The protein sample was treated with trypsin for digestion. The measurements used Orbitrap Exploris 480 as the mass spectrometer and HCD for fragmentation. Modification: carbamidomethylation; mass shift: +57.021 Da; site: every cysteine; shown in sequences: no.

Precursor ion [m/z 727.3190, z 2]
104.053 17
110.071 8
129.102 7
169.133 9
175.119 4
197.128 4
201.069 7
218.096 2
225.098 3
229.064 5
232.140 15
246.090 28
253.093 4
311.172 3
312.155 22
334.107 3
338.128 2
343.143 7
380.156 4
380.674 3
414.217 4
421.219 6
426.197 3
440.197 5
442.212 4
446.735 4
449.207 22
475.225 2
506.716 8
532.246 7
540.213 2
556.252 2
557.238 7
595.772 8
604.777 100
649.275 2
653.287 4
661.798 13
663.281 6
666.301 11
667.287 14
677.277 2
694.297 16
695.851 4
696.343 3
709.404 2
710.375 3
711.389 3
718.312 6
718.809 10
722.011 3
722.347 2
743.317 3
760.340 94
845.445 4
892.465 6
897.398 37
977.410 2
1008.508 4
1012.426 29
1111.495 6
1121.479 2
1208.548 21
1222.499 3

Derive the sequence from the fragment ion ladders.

Precursor (2+) at m/z 727.3190: neutral mass 1452.623 Da.

y series, reading in from the C-terminus, initial value water plus a proton (19.018):
y1 175.119: +156.101 = R
y2 232.140: +57.021 = G
y(n) 475.225: +243.085 = possibly D + Q, or E + N, or G + W (order not shown)
y(n) 532.246: +57.021 = G
y(n) 663.281: +131.035 = M
y(n) 760.340: +97.059 = P
y(n) 897.398: +137.058 = H
y(n) 1012.426: +115.028 = D
y(n) 1111.495: +99.069 = V
y(n) 1208.548: +97.053 = P
Final y -> MH+: 245.08 = possibly M + N (order not shown)

b fragments, read from the N-terminus, starting with one proton (1.007):
b2 246.090: +245.083 = possibly M + N (order not shown)
b3 343.143: +97.053 = P
b4 442.212: +99.069 = V
b5 557.238: +115.026 = D
b6 694.297: +137.059 = H
b(n) 1222.499: +528.202 = a gap of unknown composition
(MH+ - H2O) less the final b ion: 213.12 = possibly G + R, or N + V (order not shown)

These steps get as far as [245.083 Da]PVDHPMG[243.085 Da]GR, leaving the gaps open.

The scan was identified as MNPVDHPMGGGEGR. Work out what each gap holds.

245.083: MN, 245.083 by calculation
243.085: GGE, 243.086 by calculation
Peptide mass: 1452.624 Da (calculated).

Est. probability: 0.99
Peak identities: 104.053 imm M | 110.071 imm H | 169.133 internal PV-CO | 175.119 y1 | 197.128 internal PV | 218.096 a2 | 225.098 internal DH-CO | 229.064 b2-NH3 | 232.140 y2 | 246.090 b2 | 253.093 internal DH | 311.172 internal NPV | 312.155 internal PVD | 343.143 b3 | 380.674 y8^2 | 414.217 a4 | 426.197 internal NPVD | 440.197 y9-H2O^2 | 442.212 b4 | 449.207 y9^2 | 475.225 y5 | 506.716 y10^2 | 532.246 y6 | 540.213 b5-NH3 | 556.252 y11^2 | 557.238 b5 | 595.772 y12-H2O^2 | 604.777 y12^2 | 653.287 y13-NH3^2 | 661.798 y13^2 | 663.281 y7 | 666.301 a6 | 677.277 b6-NH3 | 694.297 b6 | 718.312 precursor-H2O^2 | 718.809 precursor-NH3^2 | 743.317 y8-NH3 | 760.340 y8 | 897.398 y9 | 1012.426 y10 | 1111.495 y11 | 1208.548 y12 | 1222.499 b12